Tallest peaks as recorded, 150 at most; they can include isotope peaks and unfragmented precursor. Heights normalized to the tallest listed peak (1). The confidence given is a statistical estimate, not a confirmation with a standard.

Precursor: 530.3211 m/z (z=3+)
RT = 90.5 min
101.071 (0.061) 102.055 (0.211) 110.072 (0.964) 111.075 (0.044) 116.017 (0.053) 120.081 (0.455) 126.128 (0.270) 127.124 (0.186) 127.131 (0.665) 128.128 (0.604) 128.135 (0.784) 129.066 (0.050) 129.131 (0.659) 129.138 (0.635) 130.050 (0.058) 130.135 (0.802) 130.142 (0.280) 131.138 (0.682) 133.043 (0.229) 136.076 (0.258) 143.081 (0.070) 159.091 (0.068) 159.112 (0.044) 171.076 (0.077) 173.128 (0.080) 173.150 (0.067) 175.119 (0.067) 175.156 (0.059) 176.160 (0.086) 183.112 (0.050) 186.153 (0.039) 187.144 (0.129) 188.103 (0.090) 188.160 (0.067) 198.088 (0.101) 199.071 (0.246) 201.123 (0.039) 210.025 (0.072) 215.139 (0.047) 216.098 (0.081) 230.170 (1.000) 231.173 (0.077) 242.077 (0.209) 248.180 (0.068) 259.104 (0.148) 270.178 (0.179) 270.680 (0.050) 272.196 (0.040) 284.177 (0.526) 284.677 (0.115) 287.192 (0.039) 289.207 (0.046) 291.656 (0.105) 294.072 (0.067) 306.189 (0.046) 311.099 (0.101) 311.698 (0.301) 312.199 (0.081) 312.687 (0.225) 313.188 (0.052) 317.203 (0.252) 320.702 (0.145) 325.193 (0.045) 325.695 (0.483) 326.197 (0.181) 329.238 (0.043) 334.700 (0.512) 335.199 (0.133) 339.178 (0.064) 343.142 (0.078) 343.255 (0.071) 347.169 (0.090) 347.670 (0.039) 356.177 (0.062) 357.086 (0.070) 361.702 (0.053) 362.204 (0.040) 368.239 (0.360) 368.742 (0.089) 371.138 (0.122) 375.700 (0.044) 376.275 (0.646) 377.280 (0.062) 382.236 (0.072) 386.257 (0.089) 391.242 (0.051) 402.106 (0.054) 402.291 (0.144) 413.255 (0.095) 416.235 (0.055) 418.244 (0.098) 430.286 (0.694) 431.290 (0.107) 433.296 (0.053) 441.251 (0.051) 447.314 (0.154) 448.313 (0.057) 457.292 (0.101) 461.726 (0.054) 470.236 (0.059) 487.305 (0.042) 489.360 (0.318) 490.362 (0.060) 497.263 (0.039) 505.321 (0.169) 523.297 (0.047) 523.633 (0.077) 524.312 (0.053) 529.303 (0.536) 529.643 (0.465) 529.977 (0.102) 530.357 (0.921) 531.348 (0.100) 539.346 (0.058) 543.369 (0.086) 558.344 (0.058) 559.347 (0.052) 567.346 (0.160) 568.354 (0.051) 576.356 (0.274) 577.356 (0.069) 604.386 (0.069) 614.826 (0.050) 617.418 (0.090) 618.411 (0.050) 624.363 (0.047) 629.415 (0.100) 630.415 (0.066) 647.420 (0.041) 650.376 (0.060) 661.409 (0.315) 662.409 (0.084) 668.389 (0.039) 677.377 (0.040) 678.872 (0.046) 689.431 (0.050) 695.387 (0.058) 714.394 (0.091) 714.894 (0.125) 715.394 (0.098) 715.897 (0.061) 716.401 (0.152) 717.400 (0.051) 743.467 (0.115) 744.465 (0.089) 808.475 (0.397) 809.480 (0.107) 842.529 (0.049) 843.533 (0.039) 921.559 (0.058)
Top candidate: [+229.1629]-SLHTLFGDK[+229.1629]L, firm
Formula: C68[13C]8H123N15[15N]2O19; Mass error: +1.5 ppm; Share of listed intensity explained: 53%; Bonds covered: 8 of 9; Termini: one end was not made by the enzyme
Fragment assignments:
110.07  immonium H
111.08  immonium H isotope
120.08  immonium F
126.13  reporter
127.12  reporter
127.13  reporter
128.13  reporter
128.14  reporter
129.13  reporter
129.14  reporter
130.14  reporter
130.14  reporter
131.14  reporter
230.17  whole tag
231.17  whole tag isotope
284.18  b3 2+
284.68  b3 2+ isotope
289.21  a1
317.20  b1
325.70  b4-H2O 2+
326.20  b4-H2O 2+ isotope
334.70  b4 2+
335.20  b4 2+ isotope
382.24  b5-H2O 2+
391.24  b5 2+
402.29  a2
430.29  b2
431.29  b2 isotope
489.36  y2
490.36  y2 isotope
524.31  prec-H2O 3+
539.35  a3
567.35  b3
568.35  b3 isotope
604.39  y3
650.38  b4-H2O
661.41  y4
662.41  y4 isotope
668.39  b4
808.48  y5
809.48  y5 isotope
921.56  y6

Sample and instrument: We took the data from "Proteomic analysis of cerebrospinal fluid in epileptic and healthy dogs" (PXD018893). Derived from Canis lupus familiaris. Experimental condition: material: cerebrospinal fluid. The proteins were cleaved with trypsin. Instrument of acquisition: Q Exactive Plus.